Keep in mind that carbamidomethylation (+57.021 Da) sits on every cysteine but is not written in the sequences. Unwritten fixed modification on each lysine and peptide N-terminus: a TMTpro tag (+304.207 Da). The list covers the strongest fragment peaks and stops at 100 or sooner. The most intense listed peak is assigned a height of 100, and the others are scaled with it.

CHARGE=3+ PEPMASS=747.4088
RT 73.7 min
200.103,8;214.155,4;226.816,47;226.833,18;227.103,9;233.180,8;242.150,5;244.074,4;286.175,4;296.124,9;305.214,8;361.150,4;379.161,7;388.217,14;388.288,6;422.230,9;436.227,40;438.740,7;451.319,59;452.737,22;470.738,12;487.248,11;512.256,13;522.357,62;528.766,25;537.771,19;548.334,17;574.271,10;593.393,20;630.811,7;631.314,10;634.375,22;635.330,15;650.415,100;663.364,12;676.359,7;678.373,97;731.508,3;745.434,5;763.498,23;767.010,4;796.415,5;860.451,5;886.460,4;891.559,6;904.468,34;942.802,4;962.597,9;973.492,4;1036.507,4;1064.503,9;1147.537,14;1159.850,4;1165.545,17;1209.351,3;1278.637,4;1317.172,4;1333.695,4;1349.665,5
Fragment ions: nothing assigned
Interpretation: unassigned
Precursor neutral mass: 2239.205 Da

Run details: Digestion of the proteins employed trypsin. Note that the instrument was Orbitrap Fusion Lumos.